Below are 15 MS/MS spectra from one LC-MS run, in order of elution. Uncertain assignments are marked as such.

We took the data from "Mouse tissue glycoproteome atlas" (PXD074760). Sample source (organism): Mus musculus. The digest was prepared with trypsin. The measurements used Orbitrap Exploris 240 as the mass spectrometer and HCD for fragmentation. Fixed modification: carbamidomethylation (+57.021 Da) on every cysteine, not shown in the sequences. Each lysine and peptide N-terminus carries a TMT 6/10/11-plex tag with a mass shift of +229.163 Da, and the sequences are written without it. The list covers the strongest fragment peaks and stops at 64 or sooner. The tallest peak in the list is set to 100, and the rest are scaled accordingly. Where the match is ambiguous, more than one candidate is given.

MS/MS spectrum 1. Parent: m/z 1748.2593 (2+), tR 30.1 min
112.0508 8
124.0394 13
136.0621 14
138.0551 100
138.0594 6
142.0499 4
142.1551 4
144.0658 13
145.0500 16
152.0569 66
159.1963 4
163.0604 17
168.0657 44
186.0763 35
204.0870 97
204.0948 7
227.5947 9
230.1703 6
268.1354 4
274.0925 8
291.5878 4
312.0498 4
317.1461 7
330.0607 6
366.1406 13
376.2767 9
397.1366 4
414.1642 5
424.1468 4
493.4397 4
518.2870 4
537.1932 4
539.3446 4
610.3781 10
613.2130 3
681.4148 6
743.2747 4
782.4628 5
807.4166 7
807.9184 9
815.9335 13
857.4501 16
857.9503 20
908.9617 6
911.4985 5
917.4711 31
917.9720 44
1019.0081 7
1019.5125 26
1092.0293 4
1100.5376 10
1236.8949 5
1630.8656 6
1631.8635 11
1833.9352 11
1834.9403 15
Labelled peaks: {"138.0551": "HexNAc fragment", "204.0870": "HexNAc", "168.0657": "HexNAc-2H2O", "917.9720": "Y1^2+ M+1", "186.0763": "HexNAc-H2O", "917.4711": "Y1^2+", "1834.9403": "Y1 M+1", "144.0658": "HexNAc fragment", "815.9335": "Y0^2+", "366.1406": "HexHexNAc", "1833.9352": "Y1", "1631.8635": "Y0 M+1", "610.3781": "y3", "376.2767": "y1", "1019.0081": "Y2^2+", "1630.8656": "Y0", "230.1703": "whole tag", "681.4148": "y4", "911.4985": "y6", "782.4628": "y5", "539.3446": "y2"}
Candidate: AMSSNETAAYK carrying about 1865 Da of N-glycan of unsettled composition
Match probability: 90%
Other contenders: -

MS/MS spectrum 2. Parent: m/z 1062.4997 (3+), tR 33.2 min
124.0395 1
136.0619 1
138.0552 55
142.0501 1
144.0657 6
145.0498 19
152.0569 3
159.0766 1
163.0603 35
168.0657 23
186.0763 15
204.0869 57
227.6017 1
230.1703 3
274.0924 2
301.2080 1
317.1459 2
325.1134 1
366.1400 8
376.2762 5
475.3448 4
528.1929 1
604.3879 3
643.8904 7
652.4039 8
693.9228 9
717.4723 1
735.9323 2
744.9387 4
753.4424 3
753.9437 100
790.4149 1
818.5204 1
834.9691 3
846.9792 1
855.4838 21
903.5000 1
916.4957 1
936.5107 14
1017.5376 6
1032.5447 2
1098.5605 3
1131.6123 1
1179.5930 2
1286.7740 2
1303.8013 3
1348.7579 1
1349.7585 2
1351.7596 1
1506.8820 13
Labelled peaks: {"753.9437": "Y1^2+", "204.0869": "HexNAc", "138.0552": "HexNAc fragment", "168.0657": "HexNAc-2H2O", "855.4838": "Y2^2+", "186.0763": "HexNAc-H2O", "936.5107": "Y3^2+", "1506.8820": "Y1", "366.1400": "HexHexNAc", "652.4039": "Y0^2+", "1017.5376": "Y4^2+", "144.0657": "HexNAc fragment", "376.2762": "y1", "475.3448": "y2", "1098.5605": "Y5^2+", "230.1703": "whole tag", "1303.8013": "Y0", "604.3879": "y3", "274.0924": "NeuAc-H2O", "528.1929": "Hex2HexNAc", "301.2080": "b1", "818.5204": "y5", "717.4723": "y4"}
Candidate: ANATIEVK, glycosylated (about 1882 Da of glycan, composition uncertain)
Match probability: 90%
Other contenders: -

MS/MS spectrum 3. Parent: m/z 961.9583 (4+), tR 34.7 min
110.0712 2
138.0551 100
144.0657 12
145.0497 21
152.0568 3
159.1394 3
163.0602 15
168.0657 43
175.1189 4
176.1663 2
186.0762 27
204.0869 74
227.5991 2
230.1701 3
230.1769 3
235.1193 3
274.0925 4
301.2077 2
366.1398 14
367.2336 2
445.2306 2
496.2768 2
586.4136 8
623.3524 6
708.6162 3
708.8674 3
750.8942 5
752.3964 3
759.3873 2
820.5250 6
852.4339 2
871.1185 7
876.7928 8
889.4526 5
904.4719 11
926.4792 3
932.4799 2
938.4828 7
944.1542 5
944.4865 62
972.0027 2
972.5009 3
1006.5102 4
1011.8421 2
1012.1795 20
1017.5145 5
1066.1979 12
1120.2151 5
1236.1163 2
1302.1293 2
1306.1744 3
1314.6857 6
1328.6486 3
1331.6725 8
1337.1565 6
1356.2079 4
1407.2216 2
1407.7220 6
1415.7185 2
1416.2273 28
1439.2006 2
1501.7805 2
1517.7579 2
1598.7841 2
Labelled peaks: {"138.0551": "HexNAc fragment", "204.0869": "HexNAc", "944.4865": "y14-NH3^2+", "168.0657": "HexNAc-2H2O", "1416.2273": "Y1^2+", "186.0762": "HexNAc-H2O", "1012.1795": "Y2^3+", "366.1398": "HexHexNAc", "144.0657": "HexNAc fragment", "1066.1979": "Y3^3+", "876.7928": "Y0^3+", "1331.6725": "y11", "623.3524": "y5", "1314.6857": "Y0^2+", "1120.2151": "Y4^3+", "889.4526": "y7", "1017.5145": "y8", "175.1189": "y1", "708.8674": "Y1^4+ M+1", "752.3964": "y6", "708.6162": "Y1^4+", "230.1701": "whole tag", "445.2306": "y7^2+", "1517.7579": "Y2^2+", "496.2768": "b2", "110.0712": "immonium H", "1598.7841": "Y3^2+", "759.3873": "Y2^4+", "367.2336": "b1"}
Candidate: HENNTKDNSIQHEFSLTR carrying about 1216 Da of N-glycan of unsettled composition
Match probability: 90%
Other contenders: -

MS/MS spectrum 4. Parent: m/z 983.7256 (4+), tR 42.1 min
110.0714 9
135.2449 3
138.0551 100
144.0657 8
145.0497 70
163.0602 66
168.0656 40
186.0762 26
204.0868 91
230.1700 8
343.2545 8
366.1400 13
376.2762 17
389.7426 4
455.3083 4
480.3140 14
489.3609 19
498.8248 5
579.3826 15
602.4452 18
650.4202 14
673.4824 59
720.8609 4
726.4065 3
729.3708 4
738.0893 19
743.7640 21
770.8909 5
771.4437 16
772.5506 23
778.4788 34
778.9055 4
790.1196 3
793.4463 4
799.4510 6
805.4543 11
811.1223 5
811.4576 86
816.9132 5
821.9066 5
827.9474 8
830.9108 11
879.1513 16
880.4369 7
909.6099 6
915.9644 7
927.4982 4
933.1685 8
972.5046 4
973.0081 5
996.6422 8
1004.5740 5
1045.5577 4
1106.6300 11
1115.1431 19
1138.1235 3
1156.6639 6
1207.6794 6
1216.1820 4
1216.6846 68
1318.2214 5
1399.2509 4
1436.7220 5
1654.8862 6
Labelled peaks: {"138.0551": "HexNAc fragment", "204.0868": "HexNAc", "811.4576": "Y1^3+", "1216.6846": "Y1^2+", "673.4824": "y4", "168.0656": "HexNAc-2H2O", "778.4788": "b5", "186.0762": "HexNAc-H2O", "772.5506": "y5", "743.7640": "Y0^3+", "489.3609": "y2", "1115.1431": "Y0^2+", "602.4452": "y3", "376.2762": "y1", "879.1513": "Y2^3+", "579.3826": "b3", "650.4202": "b4", "480.3140": "b2", "366.1400": "HexHexNAc", "110.0714": "immonium H", "933.1685": "Y3^3+", "343.2545": "b1", "230.1700": "whole tag", "144.0657": "HexNAc fragment", "996.6422": "y7", "909.6099": "y6", "498.8248": "y7^2+", "1318.2214": "Y2^2+", "1004.5740": "b7", "389.7426": "b5^2+", "729.3708": "b11^2+", "455.3083": "y6^2+", "778.9055": "b12^2+", "1399.2509": "Y3^2+", "720.8609": "b11-NH3^2+", "726.4065": "y11^2+"}
Candidate: LHVAQPEN(HexNAc2Hex8)DSHVALLK
Match probability: 90%
Other contenders: -
Formula: C158[13C]8H273N27[15N]2O78
Taxon: Mus musculus

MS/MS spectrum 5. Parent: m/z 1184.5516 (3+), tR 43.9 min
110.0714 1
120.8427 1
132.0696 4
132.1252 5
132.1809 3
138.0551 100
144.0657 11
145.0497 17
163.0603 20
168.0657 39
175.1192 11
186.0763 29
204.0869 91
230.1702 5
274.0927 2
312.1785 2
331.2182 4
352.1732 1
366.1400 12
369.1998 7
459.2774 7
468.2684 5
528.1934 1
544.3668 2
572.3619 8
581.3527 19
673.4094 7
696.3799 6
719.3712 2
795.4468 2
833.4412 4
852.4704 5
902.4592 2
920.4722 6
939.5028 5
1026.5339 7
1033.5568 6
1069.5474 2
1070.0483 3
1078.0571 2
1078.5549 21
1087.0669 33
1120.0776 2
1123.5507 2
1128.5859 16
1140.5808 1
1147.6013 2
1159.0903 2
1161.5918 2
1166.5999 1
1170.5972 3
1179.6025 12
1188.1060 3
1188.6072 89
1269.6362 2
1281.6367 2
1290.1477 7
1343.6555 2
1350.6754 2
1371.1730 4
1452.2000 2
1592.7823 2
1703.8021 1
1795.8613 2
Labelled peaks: {"138.0551": "HexNAc fragment", "204.0869": "HexNAc", "1188.6072": "Y1^2+", "168.0657": "HexNAc-2H2O", "1087.0669": "Y0^2+", "186.0763": "HexNAc-H2O", "581.3527": "y5", "366.1400": "HexHexNAc", "175.1192": "y1", "144.0657": "HexNAc fragment", "572.3619": "b3", "369.1998": "y3", "1290.1477": "Y2^2+", "673.4094": "b4", "459.2774": "b2", "1026.5339": "y10", "696.3799": "y6", "920.4722": "b6", "1033.5568": "b7", "852.4704": "y8", "230.1702": "whole tag", "468.2684": "y4", "939.5028": "y9", "833.4412": "b5", "1371.1730": "Y3^2+", "331.2182": "b1", "312.1785": "y2", "1147.6013": "b8", "544.3668": "a3", "1592.7823": "b13", "1123.5507": "y11-NH3", "902.4592": "b6-H2O", "1452.2000": "Y4^2+", "795.4468": "y7", "528.1934": "Hex2HexNAc", "352.1732": "y3-NH3", "110.0714": "immonium H", "1140.5808": "y11"}
Candidate: TQLTCSLNSSGVDIVGHR, glycosylated (about 1379 Da of glycan, composition uncertain)
Match probability: 90%
Other contenders: -

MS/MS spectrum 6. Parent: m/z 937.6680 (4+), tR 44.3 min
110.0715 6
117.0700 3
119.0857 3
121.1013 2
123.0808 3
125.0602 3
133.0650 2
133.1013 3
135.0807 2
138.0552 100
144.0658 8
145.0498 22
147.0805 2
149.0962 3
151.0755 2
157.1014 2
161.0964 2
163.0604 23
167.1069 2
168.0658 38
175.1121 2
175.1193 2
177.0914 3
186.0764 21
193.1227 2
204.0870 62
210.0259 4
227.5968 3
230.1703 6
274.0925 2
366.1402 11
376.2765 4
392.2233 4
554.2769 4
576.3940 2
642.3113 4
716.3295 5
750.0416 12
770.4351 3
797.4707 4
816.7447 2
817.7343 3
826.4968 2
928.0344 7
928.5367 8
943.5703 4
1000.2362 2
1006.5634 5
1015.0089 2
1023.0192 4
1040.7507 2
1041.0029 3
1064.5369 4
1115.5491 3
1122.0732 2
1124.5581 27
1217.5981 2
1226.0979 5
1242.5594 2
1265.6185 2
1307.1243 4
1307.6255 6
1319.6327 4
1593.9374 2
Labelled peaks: {"138.0552": "HexNAc fragment", "204.0870": "HexNAc", "168.0658": "HexNAc-2H2O", "1124.5581": "Y1^2+", "186.0764": "HexNAc-H2O", "750.0416": "Y1^3+", "366.1402": "HexHexNAc", "144.0658": "HexNAc fragment", "1307.6255": "Y3^2+ M+1", "110.0715": "immonium H", "230.1703": "whole tag", "1226.0979": "Y2^2+", "1006.5634": "y8", "1023.0192": "Y0^2+", "1307.1243": "Y3^2+", "817.7343": "Y2^3+", "770.4351": "y6", "175.1193": "y1"}
Candidate: YGNMTQDHVMHLLTR plus an N-glycan near 1703 Da; its composition is open
Match probability: 90%
Other contenders: -

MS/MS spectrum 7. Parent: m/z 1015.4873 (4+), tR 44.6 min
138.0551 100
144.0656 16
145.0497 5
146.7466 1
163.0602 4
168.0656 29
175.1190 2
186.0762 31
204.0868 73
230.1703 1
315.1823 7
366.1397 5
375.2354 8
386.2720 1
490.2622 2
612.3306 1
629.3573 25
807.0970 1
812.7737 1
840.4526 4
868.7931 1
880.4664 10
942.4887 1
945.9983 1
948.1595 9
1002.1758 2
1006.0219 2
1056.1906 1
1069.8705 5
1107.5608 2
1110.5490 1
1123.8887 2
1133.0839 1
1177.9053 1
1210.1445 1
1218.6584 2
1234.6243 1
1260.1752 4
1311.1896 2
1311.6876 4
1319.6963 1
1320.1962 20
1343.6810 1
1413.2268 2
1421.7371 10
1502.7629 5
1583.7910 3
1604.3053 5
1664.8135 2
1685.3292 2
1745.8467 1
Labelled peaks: {"138.0551": "HexNAc fragment", "204.0868": "HexNAc", "186.0762": "HexNAc-H2O", "168.0656": "HexNAc-2H2O", "629.3573": "b3", "1320.1962": "Y1^2+", "144.0656": "HexNAc fragment", "880.4664": "Y1^3+", "1421.7371": "Y2^2+", "948.1595": "Y2^3+", "375.2354": "y3", "315.1823": "b3^2+", "366.1397": "HexHexNAc", "1502.7629": "Y3^2+", "1583.7910": "Y4^2+", "175.1190": "y1", "1218.6584": "Y0^2+", "1002.1758": "Y3^3+", "490.2622": "y4", "1664.8135": "Y5^2+", "612.3306": "b3-NH3", "230.1703": "whole tag", "386.2720": "b1", "812.7737": "Y0^3+", "1056.1906": "Y4^3+"}
Candidate: RQDPVSWNKTFEDISR plus an N-glycan near 1623 Da; its composition is open
Match probability: 90%
Other contenders: -

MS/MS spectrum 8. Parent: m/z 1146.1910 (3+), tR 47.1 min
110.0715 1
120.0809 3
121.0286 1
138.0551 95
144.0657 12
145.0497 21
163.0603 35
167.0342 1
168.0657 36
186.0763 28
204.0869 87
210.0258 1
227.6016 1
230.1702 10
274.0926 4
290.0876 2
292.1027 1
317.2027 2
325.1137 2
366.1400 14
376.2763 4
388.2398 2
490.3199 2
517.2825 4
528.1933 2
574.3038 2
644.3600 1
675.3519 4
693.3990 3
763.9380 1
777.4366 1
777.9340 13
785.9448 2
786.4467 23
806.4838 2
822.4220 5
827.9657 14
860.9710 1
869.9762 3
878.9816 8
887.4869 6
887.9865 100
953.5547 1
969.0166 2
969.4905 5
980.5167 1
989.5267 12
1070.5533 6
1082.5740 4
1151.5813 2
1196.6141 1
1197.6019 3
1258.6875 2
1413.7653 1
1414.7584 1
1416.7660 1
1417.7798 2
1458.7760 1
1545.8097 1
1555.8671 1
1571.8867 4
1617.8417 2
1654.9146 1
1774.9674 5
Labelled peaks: {"887.9865": "Y1^2+", "138.0551": "HexNAc fragment", "204.0869": "HexNAc", "168.0657": "HexNAc-2H2O", "186.0763": "HexNAc-H2O", "786.4467": "Y0^2+", "366.1400": "HexHexNAc", "144.0657": "HexNAc fragment", "989.5267": "Y2^2+", "230.1702": "whole tag", "1070.5533": "Y3^2+", "969.4905": "b7", "822.4220": "b6", "1774.9674": "Y1", "1571.8867": "Y0", "376.2763": "y1", "517.2825": "b3", "675.3519": "b5", "1082.5740": "b8", "120.0809": "immonium F", "317.2027": "b1", "1151.5813": "Y4^2+", "528.1933": "Hex2HexNAc", "490.3199": "y2", "388.2398": "b2", "574.3038": "b4", "1196.6141": "b9"}
Candidate: SAEGTFFINK, glycosylated (about 1865 Da of glycan, composition uncertain)
Match probability: 90%
Other contenders: -

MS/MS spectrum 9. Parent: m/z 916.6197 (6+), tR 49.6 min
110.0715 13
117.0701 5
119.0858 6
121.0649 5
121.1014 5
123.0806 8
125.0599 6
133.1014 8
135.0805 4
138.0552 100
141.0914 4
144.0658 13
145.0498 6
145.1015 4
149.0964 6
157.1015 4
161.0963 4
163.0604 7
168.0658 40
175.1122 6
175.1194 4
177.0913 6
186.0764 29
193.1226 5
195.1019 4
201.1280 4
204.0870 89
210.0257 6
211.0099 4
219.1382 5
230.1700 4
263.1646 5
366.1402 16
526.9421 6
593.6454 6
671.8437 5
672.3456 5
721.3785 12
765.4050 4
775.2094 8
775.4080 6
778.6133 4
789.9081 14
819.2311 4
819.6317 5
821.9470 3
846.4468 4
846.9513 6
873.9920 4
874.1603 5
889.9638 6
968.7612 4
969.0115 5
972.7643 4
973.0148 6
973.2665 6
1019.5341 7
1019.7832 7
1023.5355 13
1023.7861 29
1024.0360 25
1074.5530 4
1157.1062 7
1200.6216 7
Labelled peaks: {"138.0552": "HexNAc fragment", "204.0870": "HexNAc", "168.0658": "HexNAc-2H2O", "186.0764": "HexNAc-H2O", "1023.7861": "Y1^4+ M+1", "1024.0360": "b16^2+", "366.1402": "HexHexNAc", "789.9081": "b11^2+", "1023.5355": "Y1^4+", "144.0658": "HexNAc fragment", "110.0715": "immonium H", "721.3785": "b10^2+", "846.9513": "b12^2+ M+1", "526.9421": "b11^3+", "973.2665": "Y0^4+ M+2", "593.6454": "b13^3+", "973.0148": "Y0^4+ M+1", "889.9638": "b13^2+", "672.3456": "b9^2+ M+1", "671.8437": "b9^2+", "846.4468": "b12^2+", "972.7643": "Y0^4+", "230.1700": "whole tag", "175.1194": "y1"}
Candidate: IRDQELEDNVHISPNGSIITIVGTRPSNHGAYR carrying about 1607 Da of N-glycan of unsettled composition
Match probability: 90%
Other contenders: -

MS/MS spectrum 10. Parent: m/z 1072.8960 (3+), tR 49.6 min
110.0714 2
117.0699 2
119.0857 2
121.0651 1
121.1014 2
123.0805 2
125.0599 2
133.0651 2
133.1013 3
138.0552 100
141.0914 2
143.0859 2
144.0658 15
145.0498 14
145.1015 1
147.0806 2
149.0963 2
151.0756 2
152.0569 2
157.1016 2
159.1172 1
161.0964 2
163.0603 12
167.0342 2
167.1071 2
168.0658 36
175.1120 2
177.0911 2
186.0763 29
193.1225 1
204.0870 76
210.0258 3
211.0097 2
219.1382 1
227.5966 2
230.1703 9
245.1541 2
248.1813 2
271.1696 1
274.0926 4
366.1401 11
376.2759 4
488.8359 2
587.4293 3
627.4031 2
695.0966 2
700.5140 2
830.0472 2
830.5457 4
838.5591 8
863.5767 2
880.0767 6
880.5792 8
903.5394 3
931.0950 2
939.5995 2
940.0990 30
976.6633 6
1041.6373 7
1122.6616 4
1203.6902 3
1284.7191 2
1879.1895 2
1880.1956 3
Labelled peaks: {"138.0552": "HexNAc fragment", "204.0870": "HexNAc", "168.0658": "HexNAc-2H2O", "940.0990": "Y1^2+", "186.0763": "HexNAc-H2O", "144.0658": "HexNAc fragment", "366.1401": "HexHexNAc", "230.1703": "whole tag", "838.5591": "Y0^2+", "1041.6373": "Y2^2+", "976.6633": "b4", "376.2759": "y1", "1122.6616": "Y3^2+", "1880.1956": "Y1 M+1", "587.4293": "b1", "1203.6902": "Y4^2+", "863.5767": "b3", "1879.1895": "Y1", "700.5140": "b2", "1284.7191": "Y5^2+", "488.8359": "b4^2+"}
Candidate: KIYIPLNK plus an N-glycan near 1541 Da; its composition is open
Match probability: 90%
Other contenders: -

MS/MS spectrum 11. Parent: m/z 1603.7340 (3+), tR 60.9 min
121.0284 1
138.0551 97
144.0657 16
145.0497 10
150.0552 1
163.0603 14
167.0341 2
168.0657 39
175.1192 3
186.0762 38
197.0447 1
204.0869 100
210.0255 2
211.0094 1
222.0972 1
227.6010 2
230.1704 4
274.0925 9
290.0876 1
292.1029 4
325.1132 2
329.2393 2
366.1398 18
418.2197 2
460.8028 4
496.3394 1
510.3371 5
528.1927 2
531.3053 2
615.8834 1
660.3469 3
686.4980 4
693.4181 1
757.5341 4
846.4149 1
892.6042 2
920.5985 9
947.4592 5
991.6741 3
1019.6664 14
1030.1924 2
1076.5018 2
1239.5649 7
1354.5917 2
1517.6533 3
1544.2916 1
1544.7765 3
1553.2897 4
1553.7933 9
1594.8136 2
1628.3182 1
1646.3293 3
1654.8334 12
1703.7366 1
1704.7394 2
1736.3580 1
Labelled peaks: {"204.0869": "HexNAc", "138.0551": "HexNAc fragment", "168.0657": "HexNAc-2H2O", "186.0762": "HexNAc-H2O", "366.1398": "HexHexNAc", "144.0657": "HexNAc fragment", "1019.6664": "b5", "1654.8334": "Y1^2+", "1553.7933": "Y0^2+ M+1", "920.5985": "b4", "1239.5649": "y10", "510.3371": "b5^2+", "947.4592": "y8", "230.1704": "whole tag", "1553.2897": "Y0^2+", "460.8028": "b4^2+", "757.5341": "b3", "686.4980": "b2", "991.6741": "a5", "1517.6533": "y12", "660.3469": "y5", "175.1192": "y1", "531.3053": "y4", "1354.5917": "y11", "1704.7394": "y13 M+1", "1076.5018": "y9", "329.2393": "b1", "892.6042": "a4", "528.1927": "Hex2HexNAc", "418.2197": "y3", "1703.7366": "y13", "846.4149": "y7", "693.4181": "b9-NH3^2+", "615.8834": "b7^2+"}
Candidate: VKAYVPNATWYDYETGEELGWR plus an N-glycan near 1703 Da; its composition is open, taking the precursor as the M+1 isotope peak
Match probability: 90%
Other contenders: -

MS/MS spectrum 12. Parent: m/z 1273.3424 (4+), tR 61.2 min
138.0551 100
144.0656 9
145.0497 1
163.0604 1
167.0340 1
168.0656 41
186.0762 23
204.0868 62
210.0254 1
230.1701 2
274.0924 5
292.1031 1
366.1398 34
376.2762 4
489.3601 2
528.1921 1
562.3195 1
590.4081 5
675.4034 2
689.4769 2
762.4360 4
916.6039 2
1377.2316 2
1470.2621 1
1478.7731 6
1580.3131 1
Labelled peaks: {"138.0551": "HexNAc fragment", "204.0868": "HexNAc", "168.0656": "HexNAc-2H2O", "366.1398": "HexHexNAc", "186.0762": "HexNAc-H2O", "144.0656": "HexNAc fragment", "1478.7731": "Y1^2+", "590.4081": "y3", "376.2762": "y1", "762.4360": "b5", "675.4034": "b4", "689.4769": "y4", "1377.2316": "Y0^2+", "916.6039": "y6", "230.1701": "whole tag", "489.3601": "y2", "562.3195": "b3", "1580.3131": "Y2^2+", "528.1921": "Hex2HexNAc"}
Candidate: AFNISPNDTSSGSCGINLVTLK, glycosylated (about 2337 Da of glycan, composition uncertain)
Match probability: 90%
Other contenders: -

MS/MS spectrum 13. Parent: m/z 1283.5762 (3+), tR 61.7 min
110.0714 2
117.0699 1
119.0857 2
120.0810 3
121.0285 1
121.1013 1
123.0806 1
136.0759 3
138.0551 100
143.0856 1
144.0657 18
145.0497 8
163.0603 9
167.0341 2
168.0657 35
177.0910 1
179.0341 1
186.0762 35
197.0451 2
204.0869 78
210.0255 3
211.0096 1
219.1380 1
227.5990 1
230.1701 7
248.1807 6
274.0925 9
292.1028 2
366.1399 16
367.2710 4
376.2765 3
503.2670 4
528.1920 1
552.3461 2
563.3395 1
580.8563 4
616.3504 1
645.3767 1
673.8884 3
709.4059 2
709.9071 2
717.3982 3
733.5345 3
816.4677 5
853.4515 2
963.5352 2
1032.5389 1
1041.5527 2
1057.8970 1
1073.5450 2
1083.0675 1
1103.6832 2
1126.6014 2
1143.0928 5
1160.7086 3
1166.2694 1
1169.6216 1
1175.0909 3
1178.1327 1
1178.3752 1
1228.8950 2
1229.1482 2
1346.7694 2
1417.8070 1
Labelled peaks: none
Candidate: unassigned

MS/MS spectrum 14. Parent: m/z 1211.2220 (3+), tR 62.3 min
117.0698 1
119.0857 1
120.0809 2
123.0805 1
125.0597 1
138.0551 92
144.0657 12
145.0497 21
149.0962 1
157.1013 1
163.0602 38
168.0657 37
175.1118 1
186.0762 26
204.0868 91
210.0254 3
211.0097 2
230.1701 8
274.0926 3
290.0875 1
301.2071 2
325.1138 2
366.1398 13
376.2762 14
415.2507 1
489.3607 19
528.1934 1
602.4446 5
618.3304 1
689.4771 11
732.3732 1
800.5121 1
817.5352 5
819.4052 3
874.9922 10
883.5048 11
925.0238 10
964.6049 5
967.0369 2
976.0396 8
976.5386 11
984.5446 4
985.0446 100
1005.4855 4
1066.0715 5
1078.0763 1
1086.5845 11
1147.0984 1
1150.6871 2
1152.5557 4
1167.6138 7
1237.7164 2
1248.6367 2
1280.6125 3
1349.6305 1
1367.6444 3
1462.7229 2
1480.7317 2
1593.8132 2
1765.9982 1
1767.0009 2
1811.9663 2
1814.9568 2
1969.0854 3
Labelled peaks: {"985.0446": "Y1^2+", "138.0551": "HexNAc fragment", "204.0868": "HexNAc", "168.0657": "HexNAc-2H2O", "186.0762": "HexNAc-H2O", "489.3607": "y2", "376.2762": "y1", "366.1398": "HexHexNAc", "144.0657": "HexNAc fragment", "883.5048": "Y0^2+", "689.4771": "y4", "1086.5845": "Y2^2+", "230.1701": "whole tag", "1167.6138": "Y3^2+", "602.4446": "y3", "817.5352": "y5", "964.6049": "y6", "1969.0854": "Y1", "1248.6367": "Y4^2+", "120.0809": "immonium F", "1767.0009": "Y0 M+1", "301.2071": "b1", "1237.7164": "y8", "1150.6871": "y7", "1765.9982": "Y0", "800.5121": "y5-NH3", "415.2507": "b2", "528.1934": "Hex2HexNAc"}
Candidate: AN(HexNAc2Hex9)NSWFQSILK selected as M+1
Match probability: 90%
Other contenders: -
Formula: C146[13C]8H246N20[15N]2O76
Taxon: Mus musculus

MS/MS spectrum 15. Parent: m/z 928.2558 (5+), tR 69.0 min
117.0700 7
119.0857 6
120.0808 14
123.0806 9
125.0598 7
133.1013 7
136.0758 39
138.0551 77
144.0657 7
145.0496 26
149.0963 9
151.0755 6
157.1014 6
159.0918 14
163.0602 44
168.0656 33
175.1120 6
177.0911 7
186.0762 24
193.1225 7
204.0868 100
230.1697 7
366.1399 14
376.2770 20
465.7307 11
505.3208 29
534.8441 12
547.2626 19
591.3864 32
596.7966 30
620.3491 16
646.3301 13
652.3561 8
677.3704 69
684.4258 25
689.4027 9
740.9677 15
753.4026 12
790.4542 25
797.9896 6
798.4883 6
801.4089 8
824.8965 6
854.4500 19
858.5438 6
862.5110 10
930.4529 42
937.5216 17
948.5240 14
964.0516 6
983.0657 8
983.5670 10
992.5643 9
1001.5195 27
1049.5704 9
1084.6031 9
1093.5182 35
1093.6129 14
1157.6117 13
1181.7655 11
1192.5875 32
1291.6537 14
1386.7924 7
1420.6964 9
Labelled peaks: {"204.0868": "HexNAc", "138.0551": "HexNAc fragment", "677.3704": "y4", "136.0758": "immonium Y", "168.0656": "HexNAc-2H2O", "591.3864": "b8^2+", "505.3208": "y2", "790.4542": "y5", "684.4258": "b9^2+", "186.0762": "HexNAc-H2O", "376.2770": "y1", "620.3491": "y3", "740.9677": "b10^2+", "159.0918": "immonium W", "366.1399": "HexHexNAc", "948.5240": "y7", "534.8441": "b7^2+", "1181.7655": "b8", "862.5110": "b12^2+", "983.5670": "b15-H2O^2+ M+1", "992.5643": "Y1^3+", "1049.5704": "y8", "983.0657": "b15-H2O^2+", "144.0657": "HexNAc fragment", "230.1697": "whole tag", "1386.7924": "Y0^2+", "858.5438": "b5", "798.4883": "b11^2+ M+1", "797.9896": "b11^2+"}
Candidate: RPYIVPILWLNETGTIGDEK, glycosylated (about 1865 Da of glycan, composition uncertain)
Match probability: 90%
Other contenders: -